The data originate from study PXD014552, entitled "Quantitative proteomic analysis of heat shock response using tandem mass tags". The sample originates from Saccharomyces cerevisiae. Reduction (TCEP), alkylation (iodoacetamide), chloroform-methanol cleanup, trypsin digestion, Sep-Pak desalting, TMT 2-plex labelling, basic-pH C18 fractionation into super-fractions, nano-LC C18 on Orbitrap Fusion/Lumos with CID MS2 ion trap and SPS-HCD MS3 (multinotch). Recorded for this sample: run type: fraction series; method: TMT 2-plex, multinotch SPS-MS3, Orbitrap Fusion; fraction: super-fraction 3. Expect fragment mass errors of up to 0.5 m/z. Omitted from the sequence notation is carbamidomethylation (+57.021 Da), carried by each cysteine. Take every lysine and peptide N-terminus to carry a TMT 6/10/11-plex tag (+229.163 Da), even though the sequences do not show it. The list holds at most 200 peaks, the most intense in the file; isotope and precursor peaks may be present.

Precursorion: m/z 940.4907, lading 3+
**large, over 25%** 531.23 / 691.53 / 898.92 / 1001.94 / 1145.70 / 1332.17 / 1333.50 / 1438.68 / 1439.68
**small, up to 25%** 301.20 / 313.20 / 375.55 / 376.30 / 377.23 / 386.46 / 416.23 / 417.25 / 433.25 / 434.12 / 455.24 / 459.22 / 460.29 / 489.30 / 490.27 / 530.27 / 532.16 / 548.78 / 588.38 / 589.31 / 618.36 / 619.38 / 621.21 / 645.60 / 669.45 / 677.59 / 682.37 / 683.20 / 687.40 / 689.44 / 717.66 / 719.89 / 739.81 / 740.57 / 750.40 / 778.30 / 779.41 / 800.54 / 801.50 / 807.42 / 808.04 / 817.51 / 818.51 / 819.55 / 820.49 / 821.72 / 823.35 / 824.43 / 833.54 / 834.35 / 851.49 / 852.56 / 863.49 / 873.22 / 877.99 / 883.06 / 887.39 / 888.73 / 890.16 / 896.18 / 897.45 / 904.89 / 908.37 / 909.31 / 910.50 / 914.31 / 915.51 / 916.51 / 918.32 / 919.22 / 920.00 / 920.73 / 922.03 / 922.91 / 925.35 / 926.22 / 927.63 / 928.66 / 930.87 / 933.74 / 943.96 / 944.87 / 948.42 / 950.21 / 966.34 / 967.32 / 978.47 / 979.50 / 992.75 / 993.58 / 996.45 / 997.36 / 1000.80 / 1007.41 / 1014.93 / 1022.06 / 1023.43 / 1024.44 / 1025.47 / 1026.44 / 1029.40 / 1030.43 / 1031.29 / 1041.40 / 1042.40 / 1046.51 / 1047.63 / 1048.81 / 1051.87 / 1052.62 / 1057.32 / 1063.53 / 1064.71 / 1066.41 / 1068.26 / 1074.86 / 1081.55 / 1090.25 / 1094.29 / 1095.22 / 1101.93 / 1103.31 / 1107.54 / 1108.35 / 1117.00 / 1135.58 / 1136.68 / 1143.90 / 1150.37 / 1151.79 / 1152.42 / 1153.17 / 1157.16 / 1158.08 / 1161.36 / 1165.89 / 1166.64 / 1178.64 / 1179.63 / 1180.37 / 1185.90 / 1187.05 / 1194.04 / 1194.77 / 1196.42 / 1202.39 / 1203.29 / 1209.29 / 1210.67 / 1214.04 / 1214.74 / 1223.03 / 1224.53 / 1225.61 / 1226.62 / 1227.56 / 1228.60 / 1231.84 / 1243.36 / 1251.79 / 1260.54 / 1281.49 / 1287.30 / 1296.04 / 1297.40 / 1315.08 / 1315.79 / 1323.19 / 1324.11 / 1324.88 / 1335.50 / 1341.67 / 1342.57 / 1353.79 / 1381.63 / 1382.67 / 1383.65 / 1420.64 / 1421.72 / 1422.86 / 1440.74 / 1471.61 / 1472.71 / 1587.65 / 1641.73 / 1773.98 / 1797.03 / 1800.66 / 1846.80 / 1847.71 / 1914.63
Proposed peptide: ADDSCFVKPYMNDETVIK (confidence 99%)
PTMs: only the fixed ones
Chemical formula: C116[13C]12H202N25[15N]3O38S2
Theoretical neutral mass: 2818.4490 Da
Matched intensity: 54%
Bond coverage: 16 of 17
Protein's organism: Saccharomyces cerevisiae
Observed mass: 2818.450 Da
Residues the ladder does not order: N12-D13
Fragment annotation:
376.30  y1
489.30  y2
588.38  y3
689.44  y4
818.51  y5
1047.63  y7
1178.64  y8
1341.67  y9
1438.68  y10
898.92  y11++
1260.54  y17++
301.20  b1
416.23  b2
531.23  b3
618.36  b4
778.30  b5
925.35  b6
1024.44  b7
1381.63  b8
691.53  b8++
821.72  b10++
887.39  b11++
1001.94  b13++
1066.41  b14++
1117.00  b15++
1223.03  b17++
800.54  y5-H2O
1421.72  y10-NH3
1107.54  b15-H2O++
1157.16  b16-H2O++
996.45  a7
377.23  y1 M+1
417.25  b2 M+1
490.27  y2 M+1
532.16  b3 M+1
589.31  y3 M+1
619.38  b4 M+1
779.41  b5 M+1
819.55  y5 M+1
926.22  b6 M+1
1025.47  b7 M+1
1048.81  y7 M+1
1179.63  y8 M+1
1342.57  y9 M+1
1382.67  b8 M+1
1422.86  y10-NH3 M+1
1439.68  y10 M+1